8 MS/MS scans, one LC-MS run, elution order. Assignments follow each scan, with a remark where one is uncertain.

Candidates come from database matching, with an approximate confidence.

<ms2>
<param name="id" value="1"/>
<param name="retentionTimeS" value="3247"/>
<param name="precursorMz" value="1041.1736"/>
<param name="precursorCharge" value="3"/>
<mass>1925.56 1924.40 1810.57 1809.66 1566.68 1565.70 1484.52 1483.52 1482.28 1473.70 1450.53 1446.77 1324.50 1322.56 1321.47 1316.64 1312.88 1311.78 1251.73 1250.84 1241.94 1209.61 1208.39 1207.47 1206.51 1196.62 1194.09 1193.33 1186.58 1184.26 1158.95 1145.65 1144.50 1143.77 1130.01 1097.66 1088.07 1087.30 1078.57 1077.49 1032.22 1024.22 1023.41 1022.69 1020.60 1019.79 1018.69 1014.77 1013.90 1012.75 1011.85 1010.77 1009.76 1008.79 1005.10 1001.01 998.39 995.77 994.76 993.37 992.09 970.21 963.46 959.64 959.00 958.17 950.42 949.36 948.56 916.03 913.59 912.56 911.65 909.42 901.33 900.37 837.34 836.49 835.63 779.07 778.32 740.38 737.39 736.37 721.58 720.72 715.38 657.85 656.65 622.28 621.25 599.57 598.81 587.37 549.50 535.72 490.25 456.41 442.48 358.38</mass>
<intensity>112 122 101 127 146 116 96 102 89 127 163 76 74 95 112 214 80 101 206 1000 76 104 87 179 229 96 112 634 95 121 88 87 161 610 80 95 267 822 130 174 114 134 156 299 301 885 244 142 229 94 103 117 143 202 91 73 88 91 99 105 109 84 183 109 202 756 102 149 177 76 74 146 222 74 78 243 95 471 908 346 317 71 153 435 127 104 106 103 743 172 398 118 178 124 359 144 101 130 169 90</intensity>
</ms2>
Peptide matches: {"[TMT6plex]-K[TMT6plex]QPVWVDEDDEDEEIVDMSNNR with an M+1 precursor": "99%"}
Ion assignments:
ion	m/z
b2++	358.38
b4++	456.41
y4+	490.25
b5++	549.50
b1+	587.37
y5+	621.25
y5+ iso1	622.28
b7++	656.65
b2+	715.38
y6+	736.37
y6+ iso1	737.39
b9++	778.32
y7+	835.63
y7+ iso1	836.49
b11++	900.37
b4+	911.65
b4+ iso1	912.56
y8+	948.56
b12++	958.17
b13++	1022.69
y9+	1077.49
y9+ iso1	1078.57
b14++	1087.30
b5+	1097.66
b15++	1143.77
b16-H2O++	1184.26
b16++	1193.33
b6+	1196.62
y10+	1206.51
y10+ iso1	1207.47
b17++	1250.84
b7+	1311.78
b7+ iso1	1312.88
y11+	1321.47
y11+ iso1	1322.56
y12+	1450.53
b21++	1473.70
y13+	1565.70
y15+	1809.66
y15+ iso1	1810.57

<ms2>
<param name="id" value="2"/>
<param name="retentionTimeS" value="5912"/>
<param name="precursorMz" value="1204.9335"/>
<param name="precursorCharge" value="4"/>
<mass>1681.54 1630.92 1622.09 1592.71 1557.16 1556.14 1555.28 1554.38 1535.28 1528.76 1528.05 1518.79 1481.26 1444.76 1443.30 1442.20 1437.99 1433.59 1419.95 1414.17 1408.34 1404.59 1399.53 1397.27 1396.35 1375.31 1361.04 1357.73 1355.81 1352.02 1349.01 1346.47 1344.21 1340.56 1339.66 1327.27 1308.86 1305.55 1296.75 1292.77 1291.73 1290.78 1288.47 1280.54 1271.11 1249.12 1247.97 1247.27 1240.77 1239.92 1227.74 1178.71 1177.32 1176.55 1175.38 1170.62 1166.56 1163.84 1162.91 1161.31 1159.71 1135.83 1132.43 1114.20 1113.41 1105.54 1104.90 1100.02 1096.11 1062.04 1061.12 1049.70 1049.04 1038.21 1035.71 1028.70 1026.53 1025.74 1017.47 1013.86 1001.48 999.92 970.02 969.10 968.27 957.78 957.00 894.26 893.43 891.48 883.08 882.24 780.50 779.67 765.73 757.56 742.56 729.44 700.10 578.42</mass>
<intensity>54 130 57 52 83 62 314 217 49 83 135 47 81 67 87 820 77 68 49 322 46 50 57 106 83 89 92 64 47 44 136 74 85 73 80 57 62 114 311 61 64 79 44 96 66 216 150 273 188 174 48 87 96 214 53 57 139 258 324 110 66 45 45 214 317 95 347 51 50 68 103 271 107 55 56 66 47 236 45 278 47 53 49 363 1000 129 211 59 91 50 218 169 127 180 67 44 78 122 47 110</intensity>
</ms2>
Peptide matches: {"[TMT6plex]-K[TMT6plex]QSK[TMT6plex]PVTTPEEIAQVATISAN[Deamidated]GDK[TMT6plex]DIGNIISDAMK[TMT6plex]": "95%"}
Ion assignments:
ion	m/z
y3+	578.42
b8++	779.67
y12++	882.24
y6+	893.43
y6+ iso1	894.26
b11++	957.00
y14++	968.27
b12++	1013.86
y15++	1025.74
b13++ or y26-H2O+++	1049.04
y16++	1061.12
y17++	1104.90
b14++	1113.41
y18++	1161.31
b15++	1162.91
b25+++	1176.55
b17-H2O++ or b5-NH3+	1239.92
y20++	1247.27
b17++	1249.12
y10+	1290.78
y10+ iso1	1291.73
y21++	1296.75
b18++	1305.55
b19++	1349.01
b6+	1355.81
y22++	1361.04
y23++	1396.35
b32+++	1414.17
b21++	1442.20
b34+++	1481.26
b23++	1528.05

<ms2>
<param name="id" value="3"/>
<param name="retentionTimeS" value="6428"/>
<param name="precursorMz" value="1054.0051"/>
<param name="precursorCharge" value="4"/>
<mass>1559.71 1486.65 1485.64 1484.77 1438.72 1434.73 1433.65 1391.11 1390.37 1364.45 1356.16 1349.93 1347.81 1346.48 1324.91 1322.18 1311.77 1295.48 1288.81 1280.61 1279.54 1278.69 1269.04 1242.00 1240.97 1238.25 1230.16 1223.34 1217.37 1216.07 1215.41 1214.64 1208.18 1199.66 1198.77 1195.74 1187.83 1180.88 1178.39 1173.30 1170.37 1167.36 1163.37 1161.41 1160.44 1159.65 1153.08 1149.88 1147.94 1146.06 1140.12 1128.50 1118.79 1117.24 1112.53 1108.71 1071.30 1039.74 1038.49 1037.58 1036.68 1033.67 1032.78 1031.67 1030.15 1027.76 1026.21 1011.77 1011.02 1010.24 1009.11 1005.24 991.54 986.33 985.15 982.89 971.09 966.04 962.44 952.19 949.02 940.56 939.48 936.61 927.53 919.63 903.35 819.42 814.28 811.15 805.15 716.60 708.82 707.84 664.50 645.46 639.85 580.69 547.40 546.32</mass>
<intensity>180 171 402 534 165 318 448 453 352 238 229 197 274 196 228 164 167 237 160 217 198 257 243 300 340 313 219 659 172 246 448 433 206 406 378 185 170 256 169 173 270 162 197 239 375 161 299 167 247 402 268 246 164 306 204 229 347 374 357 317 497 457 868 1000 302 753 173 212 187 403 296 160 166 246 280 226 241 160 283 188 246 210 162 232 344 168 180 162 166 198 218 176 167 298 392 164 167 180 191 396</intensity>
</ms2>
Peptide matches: {"[TMT6plex]-LYQGNLLEESGPPPESMPEMPTTPPAESSIEQPGSQSA with an M+1 precursor": "45%", "[TMT6plex]-LYQGNLLEESGPPPESMPEMPTTPPAESSIEQ[Deamidated]PGSQSA": "10%"}
Ion assignments for the first candidate:
ion	m/z
y6+	546.32
y6+ iso1	547.40
b7+	1031.67
b19++	1149.88
b20++	1215.41
y15+	1484.77
y15+ iso1	1485.64

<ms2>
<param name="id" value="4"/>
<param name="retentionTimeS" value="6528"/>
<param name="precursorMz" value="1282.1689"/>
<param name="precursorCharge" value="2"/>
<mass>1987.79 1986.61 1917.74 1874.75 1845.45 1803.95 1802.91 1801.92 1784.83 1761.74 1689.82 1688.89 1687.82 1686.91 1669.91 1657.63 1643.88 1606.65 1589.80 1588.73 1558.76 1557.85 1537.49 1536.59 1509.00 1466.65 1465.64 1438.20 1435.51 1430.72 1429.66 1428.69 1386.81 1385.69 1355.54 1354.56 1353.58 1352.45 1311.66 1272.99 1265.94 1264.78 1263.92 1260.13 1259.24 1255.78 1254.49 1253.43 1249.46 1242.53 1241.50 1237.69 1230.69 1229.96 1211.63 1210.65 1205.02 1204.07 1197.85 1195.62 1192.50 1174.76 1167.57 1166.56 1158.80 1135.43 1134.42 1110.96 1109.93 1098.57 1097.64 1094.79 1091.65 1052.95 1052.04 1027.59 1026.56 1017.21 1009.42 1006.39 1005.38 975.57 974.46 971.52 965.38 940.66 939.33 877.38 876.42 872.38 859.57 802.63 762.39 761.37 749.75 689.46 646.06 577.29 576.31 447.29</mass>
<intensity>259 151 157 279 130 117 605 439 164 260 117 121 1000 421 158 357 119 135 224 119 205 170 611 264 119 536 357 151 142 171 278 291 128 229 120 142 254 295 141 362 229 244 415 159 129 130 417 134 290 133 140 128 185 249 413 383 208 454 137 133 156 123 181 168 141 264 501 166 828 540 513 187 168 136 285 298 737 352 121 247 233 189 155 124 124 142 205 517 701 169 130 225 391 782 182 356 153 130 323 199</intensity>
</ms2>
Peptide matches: {"[TMT6plex]-DGMLDDEEFALASHLIEAK[TMT6plex] with an M+1 precursor": "99%"}
Ion assignments:
ion	m/z
y2+	447.29
y3+	576.31
y3+ iso1	577.29
y4+	689.46
b5+	761.37
b5+ iso1	762.39
y5+	802.63
b6+	876.42
b7+	1005.38
y7+	1026.56
y7+ iso1	1027.59
y8+	1097.64
y18++	1109.93
b8+	1134.42
b8+ iso1	1135.43
y9+	1210.65
precursor-H2O++	1272.99
b10+	1352.45
b10+ iso1	1353.58
y11+	1428.69
y11+ iso1	1429.66
b11+	1465.64
b12+	1536.59
y12+	1557.85
y12+ iso1	1558.76
y13-NH3+	1669.91
y13+	1686.91
y14+	1801.92
y14+ iso1	1802.91

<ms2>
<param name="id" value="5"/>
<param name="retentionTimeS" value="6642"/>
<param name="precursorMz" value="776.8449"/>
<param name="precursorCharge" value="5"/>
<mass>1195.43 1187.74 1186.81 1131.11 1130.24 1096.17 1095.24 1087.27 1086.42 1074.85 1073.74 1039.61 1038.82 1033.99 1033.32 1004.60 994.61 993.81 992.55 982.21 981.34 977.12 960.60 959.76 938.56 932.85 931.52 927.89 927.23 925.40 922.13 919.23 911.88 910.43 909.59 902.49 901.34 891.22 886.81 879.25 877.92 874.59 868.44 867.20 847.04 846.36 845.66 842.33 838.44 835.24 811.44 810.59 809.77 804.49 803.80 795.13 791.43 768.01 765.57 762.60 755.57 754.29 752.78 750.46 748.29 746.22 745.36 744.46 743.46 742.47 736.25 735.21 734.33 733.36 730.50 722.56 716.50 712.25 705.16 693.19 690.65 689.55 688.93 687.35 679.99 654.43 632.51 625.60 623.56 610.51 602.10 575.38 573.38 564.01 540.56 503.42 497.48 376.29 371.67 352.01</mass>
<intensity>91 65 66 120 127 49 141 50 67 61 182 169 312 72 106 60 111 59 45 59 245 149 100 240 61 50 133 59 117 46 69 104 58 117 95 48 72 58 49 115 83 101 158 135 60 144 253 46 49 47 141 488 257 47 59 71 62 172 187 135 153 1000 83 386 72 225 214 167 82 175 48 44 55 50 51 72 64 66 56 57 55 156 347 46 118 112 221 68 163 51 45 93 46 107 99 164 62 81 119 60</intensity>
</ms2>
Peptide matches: {"[TMT6plex]-K[TMT6plex]DGSASGTTLLEALDC[Nethylmaleimide]ILPPTRPTDK[TMT6plex]PLR with an M+2 precursor": "99%"}
Ion assignments:
ion	m/z
b9++	632.51
b10++	688.93
y4+	742.47
y4+ iso1	743.46
y17+++ or y11++	754.29
b13++	845.66
b4+	846.36
b15++	959.76
y14++	981.34
b6+	1004.60
y15++	1038.82
b16++	1073.74
y16++	1095.24
b17++	1130.24
y18++	1195.43

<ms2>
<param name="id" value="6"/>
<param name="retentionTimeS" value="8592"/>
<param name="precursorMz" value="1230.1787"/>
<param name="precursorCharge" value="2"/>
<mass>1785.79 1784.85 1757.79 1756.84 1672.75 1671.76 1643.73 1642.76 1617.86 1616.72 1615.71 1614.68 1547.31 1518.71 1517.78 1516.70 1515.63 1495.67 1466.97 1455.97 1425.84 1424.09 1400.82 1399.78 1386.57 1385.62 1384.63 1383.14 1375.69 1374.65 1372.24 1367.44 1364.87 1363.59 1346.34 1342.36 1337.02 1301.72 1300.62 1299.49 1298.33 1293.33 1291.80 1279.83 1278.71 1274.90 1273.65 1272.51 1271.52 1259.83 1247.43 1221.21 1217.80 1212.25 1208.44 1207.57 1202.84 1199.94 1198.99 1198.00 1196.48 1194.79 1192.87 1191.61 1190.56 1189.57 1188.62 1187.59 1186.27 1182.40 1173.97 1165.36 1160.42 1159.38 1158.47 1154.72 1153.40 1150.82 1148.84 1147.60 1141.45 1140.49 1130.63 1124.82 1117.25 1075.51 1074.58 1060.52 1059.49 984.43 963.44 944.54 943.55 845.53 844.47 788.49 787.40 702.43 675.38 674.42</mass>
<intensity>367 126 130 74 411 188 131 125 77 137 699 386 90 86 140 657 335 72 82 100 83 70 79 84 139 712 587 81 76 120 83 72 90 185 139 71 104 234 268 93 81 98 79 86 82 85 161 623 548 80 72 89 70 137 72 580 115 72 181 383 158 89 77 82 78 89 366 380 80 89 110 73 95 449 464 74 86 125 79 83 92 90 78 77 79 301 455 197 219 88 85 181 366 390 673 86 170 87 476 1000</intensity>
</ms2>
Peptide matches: {"[TMT6plex]-TIEEC[Nethylmaleimide]EVILMVGLPGSGK[TMT6plex] with an M+1 precursor": "99%"}
Ion assignments:
ion	m/z
y5+	674.42
y5+ iso1	675.38
b4+	702.43
y6+	787.40
y6+ iso1	788.49
y7+	844.47
y7+ iso1	845.53
y8+ or y15++	943.55
b6+	1059.49
y9+	1074.58
y9+ iso1	1075.51
b7-H2O+	1140.49
b7+	1158.47
y10+	1187.59
b8+	1271.52
y11+	1300.62
y11+ iso1	1301.72
b9+	1384.63
y12+	1399.78
y12+ iso1	1400.82
b10+	1515.63
b11+	1614.68
b12+	1671.76
b13+	1784.85

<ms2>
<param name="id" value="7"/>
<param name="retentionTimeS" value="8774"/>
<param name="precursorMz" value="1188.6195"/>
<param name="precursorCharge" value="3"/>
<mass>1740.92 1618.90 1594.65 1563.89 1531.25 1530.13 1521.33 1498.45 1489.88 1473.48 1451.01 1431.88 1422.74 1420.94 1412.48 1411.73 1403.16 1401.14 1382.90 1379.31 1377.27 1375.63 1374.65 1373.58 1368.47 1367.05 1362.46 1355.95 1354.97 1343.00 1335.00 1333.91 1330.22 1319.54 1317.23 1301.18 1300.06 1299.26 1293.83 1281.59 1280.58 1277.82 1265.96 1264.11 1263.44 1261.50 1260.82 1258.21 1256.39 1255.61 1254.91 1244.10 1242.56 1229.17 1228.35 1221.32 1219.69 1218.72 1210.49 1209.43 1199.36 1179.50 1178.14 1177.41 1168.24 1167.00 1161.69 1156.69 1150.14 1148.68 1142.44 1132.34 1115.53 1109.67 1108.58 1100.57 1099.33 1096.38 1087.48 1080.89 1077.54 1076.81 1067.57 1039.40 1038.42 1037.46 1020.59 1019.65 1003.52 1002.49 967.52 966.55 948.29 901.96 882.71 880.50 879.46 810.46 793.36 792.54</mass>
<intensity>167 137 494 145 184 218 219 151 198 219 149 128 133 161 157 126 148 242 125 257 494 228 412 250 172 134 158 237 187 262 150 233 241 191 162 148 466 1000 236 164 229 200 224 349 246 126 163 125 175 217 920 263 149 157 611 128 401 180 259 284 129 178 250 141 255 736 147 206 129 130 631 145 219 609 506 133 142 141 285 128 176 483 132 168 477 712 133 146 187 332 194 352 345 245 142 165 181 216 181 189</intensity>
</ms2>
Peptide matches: {"[TMT6plex]-EK[TMT6plex]LC[Nethylmaleimide]YVALDFEQEMATAASSSSLEK[TMT6plex] with an M+1 precursor": "85%", "[TMT6plex]-EK[TMT6plex]LC[Nethylmaleimide]YVALDFEQ[Deamidated]EMATAASSSSLEK[TMT6plex]": "10%"}
Ion assignments for the first candidate:
ion	m/z
y5+	792.54
y6+	879.46
b11++	948.29
y7+	966.55
y7+ iso1	967.52
y8+	1037.46
y8+ iso1	1038.42
b13++	1076.81
y9+	1108.58
b14++	1142.44
y10+	1209.43
y10+ iso1	1210.49
b16++	1228.35
b17++	1264.11
y11+	1280.58
y11+ iso1	1281.59
b18++	1299.26
b6+	1319.54
b20-H2O++	1377.27
y12+	1411.73
b22++	1473.48
b24++	1594.65
b9+	1618.90

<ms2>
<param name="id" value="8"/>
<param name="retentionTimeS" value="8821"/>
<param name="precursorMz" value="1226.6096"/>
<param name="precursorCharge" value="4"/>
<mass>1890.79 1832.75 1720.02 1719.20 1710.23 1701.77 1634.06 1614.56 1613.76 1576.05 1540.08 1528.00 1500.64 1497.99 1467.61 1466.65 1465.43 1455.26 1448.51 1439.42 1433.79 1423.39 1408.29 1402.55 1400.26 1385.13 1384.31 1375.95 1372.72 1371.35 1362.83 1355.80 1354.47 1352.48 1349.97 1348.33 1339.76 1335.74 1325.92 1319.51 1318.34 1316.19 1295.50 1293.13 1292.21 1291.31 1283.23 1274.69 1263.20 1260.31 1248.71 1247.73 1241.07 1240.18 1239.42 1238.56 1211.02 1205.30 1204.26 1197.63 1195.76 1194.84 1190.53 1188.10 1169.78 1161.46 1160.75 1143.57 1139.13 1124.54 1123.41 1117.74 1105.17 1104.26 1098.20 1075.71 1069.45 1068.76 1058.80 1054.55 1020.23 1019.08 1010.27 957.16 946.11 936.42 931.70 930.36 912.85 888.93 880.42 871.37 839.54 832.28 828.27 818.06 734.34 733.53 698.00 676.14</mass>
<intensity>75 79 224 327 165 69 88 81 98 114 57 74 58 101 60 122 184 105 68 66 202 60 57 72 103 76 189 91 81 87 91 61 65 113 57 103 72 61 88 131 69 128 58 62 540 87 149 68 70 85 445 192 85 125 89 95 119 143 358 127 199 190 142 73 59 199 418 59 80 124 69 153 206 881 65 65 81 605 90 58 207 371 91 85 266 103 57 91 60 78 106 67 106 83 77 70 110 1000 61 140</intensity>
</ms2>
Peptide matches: {"[TMT6plex]-SSDC[Nethylmaleimide]MK[TMT6plex]DDPITLFVALSPQGTAQGELFLDDGHTFN[Deamidated]YQTR with an M+1 precursor": "65%", "[TMT6plex]-SSDC[Nethylmaleimide]MK[TMT6plex]DDPITLFVALSPQGTAQGELFLDDGHTFNYQ[Deamidated]TR with an M+1 precursor": "20%"}
Ion assignments for the first candidate:
ion	m/z
b7++	676.14
b8++	733.53
b11++	888.93
y7+	930.36
b13++	1019.08
b14++	1068.76
b15++	1104.26
y9+	1124.54
b16++	1160.75
b17++	1204.26
y22++	1248.71
y23++	1292.21
y24-H2O++	1339.76
y11+	1354.47
y25++	1384.31
y26++	1433.79
y31++	1719.20
b29++	1832.75

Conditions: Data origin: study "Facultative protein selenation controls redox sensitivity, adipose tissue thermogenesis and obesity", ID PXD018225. Organism(s): Mus musculus. Digestion was done with trypsin. Instrument = LTQ Orbitrap Velos; fragmentation = CID. Fragment m/z values are accurate only to about 0.5.